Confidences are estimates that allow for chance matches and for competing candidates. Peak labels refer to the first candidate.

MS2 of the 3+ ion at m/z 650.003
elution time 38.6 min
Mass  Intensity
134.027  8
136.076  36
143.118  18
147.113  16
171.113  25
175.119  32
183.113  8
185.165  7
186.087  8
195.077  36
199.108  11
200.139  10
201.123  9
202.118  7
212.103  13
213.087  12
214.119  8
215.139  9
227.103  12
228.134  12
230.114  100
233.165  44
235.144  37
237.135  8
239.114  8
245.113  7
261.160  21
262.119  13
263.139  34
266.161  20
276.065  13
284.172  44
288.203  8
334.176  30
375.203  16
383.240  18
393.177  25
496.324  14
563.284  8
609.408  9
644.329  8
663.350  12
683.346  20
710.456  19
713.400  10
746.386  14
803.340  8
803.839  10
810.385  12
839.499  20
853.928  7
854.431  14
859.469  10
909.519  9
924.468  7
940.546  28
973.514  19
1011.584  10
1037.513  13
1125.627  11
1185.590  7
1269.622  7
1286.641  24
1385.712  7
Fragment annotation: 147.11 is y1 +K, 284.17 is y2 +H, 383.24 is y3 +V, 496.32 is y4 +L, 609.41 is y5 +L, 710.46 is y6 +T, 839.50 is y7 +E, 940.55 is y8 +T, 1011.58 is y9 +A, 1286.64 is y11 +C[+57.0215]N[+0.9840], 1385.71 is y12 +V, 230.11 is b2 +TQ, 393.18 is b3 +Y, 563.28 is b5 +VA, 266.16 is y2-H2O, 1269.62 is y11-NH3, 212.10 is b2-H2O, 213.09 is b2-NH3, 202.12 is a2, 644.33 is precursor-NH3³⁺, 334.18 is YVA internal, 136.08 is immonium Y
Likeliest peptide: TQYVAVC[+57.0215]N[+0.9840]ATETLLVHK
Assignment confidence: very high, 98%
Modifications: carbamidomethylation on C7 and deamidation on N8
Elemental formula: C85H138N22O28S
Share of listed intensity explained: 44%
Bond coverage: 13 of 16
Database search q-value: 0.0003
From protein: Gamma-glutamyl phosphate reductase (proA, A3DC22)
Location: 246-262
Precursor neutral mass: 1946.987 Da

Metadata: Conditions of this sample: organism: SEM1b microbial consortium (Ruminiclostridium thermocellum, Coprothermobacter proteolyticus, Methanothermobacter thermautotrophicus and others); material: cells from culture; medium: spruce cellulose medium; time: 23 h. Digestion of the proteins employed trypsin. For these measurements the instrument was Q Exactive and fragmentation was done by HCD.